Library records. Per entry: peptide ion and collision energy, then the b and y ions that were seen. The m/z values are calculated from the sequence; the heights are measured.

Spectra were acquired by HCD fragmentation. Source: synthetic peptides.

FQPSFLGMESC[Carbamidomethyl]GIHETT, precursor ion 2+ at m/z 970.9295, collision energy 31
m/z:276.134, ab:98, ion:b2
m/z:460.219, ab:6, ion:b4
m/z:487.215, ab:54, ion:y4
m/z:607.287, ab:7, ion:b5
m/z:657.320, ab:20, ion:y6
m/z:720.372, ab:8, ion:b6
m/z:817.351, ab:17, ion:y7
m/z:833.366, ab:63, ion:y15++
m/z:904.383, ab:39, ion:y8
m/z:1033.426, ab:29, ion:y9
m/z:1164.466, ab:17, ion:y10
m/z:1221.487, ab:100, ion:y11
m/z:1334.572, ab:39, ion:y12
m/z:1481.640, ab:17, ion:y13
m/z:1665.725, ab:63, ion:y15

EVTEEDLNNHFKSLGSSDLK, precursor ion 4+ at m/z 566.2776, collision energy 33
m/z:147.113, ab:41, ion:y1
m/z:229.118, ab:19, ion:b2
m/z:260.197, ab:100, ion:y2
m/z:375.224, ab:3, ion:y3
m/z:462.256, ab:8, ion:y4
m/z:467.764, ab:3, ion:y9++
m/z:541.298, ab:2, ion:y10++
m/z:549.288, ab:11, ion:y5
m/z:606.309, ab:44, ion:y6
m/z:609.828, ab:7, ion:y11++
m/z:666.849, ab:8, ion:y12++
m/z:719.393, ab:12, ion:y7
m/z:723.870, ab:13, ion:y13++
m/z:780.412, ab:10, ion:y14++
m/z:806.425, ab:26, ion:y8
m/z:837.926, ab:16, ion:y15++
m/z:902.447, ab:17, ion:y16++
m/z:934.520, ab:12, ion:y9
m/z:1081.589, ab:8, ion:y10

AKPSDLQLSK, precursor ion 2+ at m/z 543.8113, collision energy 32
m/z:147.113, ab:9, ion:y1
m/z:200.139, ab:27, ion:b2
m/z:234.145, ab:5, ion:y2
m/z:347.229, ab:3, ion:y3
m/z:444.245, ab:59, ion:y8++
m/z:475.287, ab:3, ion:y4
m/z:508.293, ab:6, ion:y9++
m/z:588.372, ab:5, ion:y5
m/z:703.398, ab:4, ion:y6
m/z:790.430, ab:12, ion:y7
m/z:887.483, ab:100, ion:y8

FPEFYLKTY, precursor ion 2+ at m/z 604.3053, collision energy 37
m/z:182.081, ab:59, ion:y1
m/z:245.128, ab:34, ion:b2
m/z:283.129, ab:57, ion:y2
m/z:374.171, ab:100, ion:b3
m/z:411.224, ab:53, ion:y3
m/z:521.239, ab:10, ion:b4
m/z:524.308, ab:18, ion:y4
m/z:530.771, ab:11, ion:y8++
m/z:684.303, ab:7, ion:b5
m/z:687.371, ab:10, ion:y5
m/z:797.387, ab:4, ion:b6
m/z:834.440, ab:18, ion:y6
m/z:925.482, ab:2, ion:b7
m/z:963.482, ab:11, ion:y7
m/z:1060.535, ab:2, ion:y8

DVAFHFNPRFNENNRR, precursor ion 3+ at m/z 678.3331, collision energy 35
m/z:175.119, ab:100, ion:y1
m/z:215.103, ab:73, ion:b2
m/z:280.157, ab:7, ion:y4++
m/z:286.140, ab:44, ion:b3
m/z:331.220, ab:3, ion:y2
m/z:433.208, ab:4, ion:b4
m/z:475.234, ab:3, ion:y7++
m/z:559.306, ab:5, ion:y4
m/z:570.267, ab:5, ion:b5
m/z:601.810, ab:14, ion:y9++
m/z:658.832, ab:13, ion:y10++
m/z:673.325, ab:3, ion:b11++
m/z:717.336, ab:2, ion:b6
m/z:732.366, ab:46, ion:y11++
m/z:800.896, ab:37, ion:y12++
m/z:802.391, ab:3, ion:y6
m/z:874.430, ab:21, ion:y13++
m/z:909.948, ab:22, ion:y14++
m/z:929.940, ab:7, ion:b15++

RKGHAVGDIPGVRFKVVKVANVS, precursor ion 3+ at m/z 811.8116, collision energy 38
m/z:106.050, ab:3, ion:y1
m/z:205.118, ab:16, ion:y2
m/z:275.664, ab:7, ion:b5++
m/z:285.203, ab:2, ion:b2
m/z:325.198, ab:12, ion:b6++
m/z:411.222, ab:47, ion:b8++
m/z:467.764, ab:25, ion:b9++
m/z:479.284, ab:4, ion:b4
m/z:550.321, ab:4, ion:b5
m/z:649.389, ab:11, ion:b6
m/z:672.386, ab:9, ion:b13++
m/z:706.411, ab:7, ion:b7
m/z:745.921, ab:3, ion:b14++
m/z:809.968, ab:14, ion:b15++
m/z:821.438, ab:100, ion:b8
m/z:859.502, ab:15, ion:b16++
m/z:909.036, ab:20, ion:b17++
m/z:934.522, ab:14, ion:b9
m/z:973.084, ab:26, ion:b18++
m/z:1022.618, ab:6, ion:b19++
m/z:1058.137, ab:3, ion:b20++

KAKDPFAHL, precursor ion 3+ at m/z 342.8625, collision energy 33
m/z:132.102, ab:17, ion:y1
m/z:200.139, ab:25, ion:b2
m/z:222.134, ab:6, ion:b4++
m/z:269.161, ab:100, ion:y2
m/z:270.661, ab:1, ion:b5++
m/z:292.663, ab:13, ion:y5++
m/z:328.234, ab:5, ion:b3
m/z:340.198, ab:43, ion:y3
m/z:350.177, ab:3, ion:y6++
m/z:414.224, ab:2, ion:y7++
m/z:443.261, ab:5, ion:b4
m/z:449.743, ab:1, ion:y8++
m/z:487.266, ab:26, ion:y4
m/z:584.319, ab:32, ion:y5
m/z:699.346, ab:8, ion:y6
m/z:758.420, ab:2, ion:b7

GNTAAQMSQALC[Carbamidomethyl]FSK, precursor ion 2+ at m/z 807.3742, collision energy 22
m/z:147.113, ab:16, ion:y1
m/z:234.145, ab:26, ion:y2
m/z:273.119, ab:18, ion:b3
m/z:344.156, ab:24, ion:b4
m/z:381.213, ab:31, ion:y3
m/z:415.194, ab:31, ion:b5
m/z:541.244, ab:76, ion:y4
m/z:543.252, ab:20, ion:b6
m/z:600.281, ab:6, ion:y10++
m/z:635.800, ab:5, ion:y11++
m/z:654.328, ab:28, ion:y5
m/z:671.318, ab:5, ion:y12++
m/z:674.293, ab:31, ion:b7
m/z:721.842, ab:24, ion:y13++
m/z:725.365, ab:35, ion:y6
m/z:761.325, ab:8, ion:b8
m/z:853.424, ab:25, ion:y7
m/z:889.383, ab:7, ion:b9
m/z:940.456, ab:100, ion:y8
m/z:960.420, ab:15, ion:b10
m/z:1071.496, ab:78, ion:y9
m/z:1073.504, ab:19, ion:b11
m/z:1199.555, ab:70, ion:y10
m/z:1233.535, ab:17, ion:b12
m/z:1270.592, ab:65, ion:y11
m/z:1341.629, ab:12, ion:y12